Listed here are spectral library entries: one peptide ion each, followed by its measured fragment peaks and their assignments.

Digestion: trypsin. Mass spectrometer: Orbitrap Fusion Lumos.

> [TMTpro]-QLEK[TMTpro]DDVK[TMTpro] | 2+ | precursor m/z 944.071
226.817 → 100
226.834 → 24
230.170 → 16
233.181 → 9
234.009 → 5
256.598 → 5
305.214 → 7 "cleaved tag"
433.274 → 25 "b1+"
451.318 → 22 "y1+"
546.358 → 6 "b2+"
550.388 → 34 "y2+"
611.867 → 12 "b5++"
647.412 → 6 "a3+"
665.414 → 19 "y3+"
669.380 → 22 "b6++"
675.398 → 13 "b3+"
718.920 → 5 "b7++"
745.432 → 8
780.446 → 11 "y4+"
888.178 → 5
935.065 → 16 "parent-H2O++"
1156.128 → 6
1212.740 → 12 "y5+"
1222.727 → 32 "b5+"
1275.697 → 7
1296.762 → 6
1337.758 → 44 "b6+"
1341.785 → 7 "y6+"
1408.822 → 8 "a7+"
1436.819 → 13 "b7+"
1454.866 → 17 "y7+"
1582.949 → 7
1654.968 → 14
1657.966 → 8
1708.975 → 9
1713.990 → 10
1724.997 → 12
1726.008 → 95
1730.005 → 40
1732.012 → 71
ID confidence: 0.99

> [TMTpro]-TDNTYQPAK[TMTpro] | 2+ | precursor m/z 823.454
226.814 → 11
226.831 → 8
230.170 → 4
232.176 → 10
305.214 → 8 "cleaved tag"
406.261 → 8 "b1+"
451.319 → 28 "y1+"
460.274 → 3
521.288 → 25 "b2+"
522.356 → 5 "y2+"
618.405 → 4
619.409 → 100 "y3+"
635.331 → 11 "b3+"
649.421 → 4
708.383 → 5 "a4+"
718.366 → 4 "b4-H2O+"
729.456 → 7 "y4-H2O+"
730.440 → 11 "y4-NH3+"
736.378 → 20 "b4+"
747.467 → 10 "y4+"
814.445 → 9 "parent-H2O++"
814.939 → 13 "parent-NH3++"
871.448 → 12 "a5+"
881.427 → 6 "b5-H2O+"
899.441 → 28 "b5+"
910.529 → 8 "y5+"
916.468 → 12
999.506 → 15 "a6+"
1009.491 → 3 "b6-H2O+"
1010.477 → 4 "b6-NH3+"
1027.499 → 61 "b6+"
1125.626 → 8 "y7+"
1195.590 → 10 "b8+"
1341.689 → 4
1414.729 → 4
1467.749 → 6
1468.743 → 11
1484.761 → 12
1485.765 → 47
1489.775 → 24
ID confidence: 0.95

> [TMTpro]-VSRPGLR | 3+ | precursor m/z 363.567
112.087 → 9 "imm(R-NH3)"
175.119 → 40 "y1+"
215.153 → 7
221.642 → 11 "y4++"
226.812 → 9
226.828 → 16
227.114 → 9
243.147 → 5
244.141 → 4 "int(SR)"
268.166 → 5 "int(PGL)"
291.179 → 5 "y5-NH3++"
299.692 → 5 "y5++"
305.214 → 9 "cleaved tag"
324.211 → 12 "b3++"
328.198 → 5 "y3-NH3+"
343.884 → 16
345.224 → 16 "y3+"
357.564 → 7 "parent-H2O+++"
376.287 → 8 "a1+"
404.283 → 25 "b1+"
425.251 → 22 "y4-NH3+"
442.277 → 100 "y4+"
443.793 → 26
464.278 → 85
466.280 → 31
466.788 → 21
467.287 → 77
508.341 → 9
581.353 → 9 "y5-NH3+"
625.377 → 15
630.390 → 6 "b3-NH3+"
643.389 → 7
668.383 → 77 "y6-NH3+"
724.448 → 7
725.439 → 8
731.460 → 6
753.436 → 4
759.452 → 4
760.454 → 6
767.452 → 18
ID confidence: 0.98

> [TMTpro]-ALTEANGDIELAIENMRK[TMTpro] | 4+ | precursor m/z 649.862
172.071 → 7 "int(NG)"
226.818 → 18
243.133 → 9 "int(IE)"
286.689 → 15
287.097 → 10 "int(NGD)"
341.108 → 10
351.210 → 22
376.250 → 39 "b1+"
426.754 → 12 "y4++"
451.319 → 10 "y1+"
481.266 → 12
489.334 → 55 "b2+"
491.276 → 10 "y5++"
529.774 → 7
547.817 → 24 "y6++"
572.371 → 30 "b3-H2O+"
583.336 → 67 "y7++"
590.382 → 43 "b3+"
639.878 → 70 "y8++"
691.430 → 7 "a4+"
695.392 → 11 "y9-H2O++"
704.398 → 100 "y9++"
719.424 → 79 "b4+"
760.940 → 36 "y10++"
790.461 → 29 "b5+"
818.453 → 12 "y11++"
818.955 → 14 "y11++ isotope"
846.964 → 22 "y12++"
903.986 → 9 "y13++"
904.491 → 15 "y13++ isotope"
981.545 → 6 "y5+"
1004.530 → 7
1059.524 → 19 "b8-NH3+"
1076.551 → 25 "b8+"
1117.611 → 6
1118.611 → 9
1165.664 → 6 "y7+"
1246.659 → 12
1247.656 → 17
1360.738 → 7
ID confidence: 0.99

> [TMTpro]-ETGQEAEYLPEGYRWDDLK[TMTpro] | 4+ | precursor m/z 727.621
136.075 → 26 "imm(Y)"
226.822 → 56
231.097 → 19
305.214 → 13 "cleaved tag"
326.171 → 12
330.685 → 36
387.225 → 23
425.217 → 28
434.257 → 11 "b1+"
451.319 → 29 "y1+"
460.735 → 11
479.250 → 16
488.256 → 16
527.822 → 17
563.310 → 81
564.406 → 11 "y2+"
584.365 → 16
606.320 → 15
619.882 → 37
669.916 → 12
678.865 → 14 "y8++"
683.911 → 48
686.380 → 20
720.384 → 16 "b4+"
772.391 → 27
773.446 → 13
787.433 → 18
791.411 → 12
791.912 → 100 "y10++"
849.426 → 13 "b5+"
886.445 → 17
888.473 → 24
957.492 → 19
975.506 → 27
1049.507 → 31 "b7+"
1056.565 → 11
1074.573 → 15
1293.628 → 17
1422.680 → 11
2981.404 → 19
ID confidence: 0.99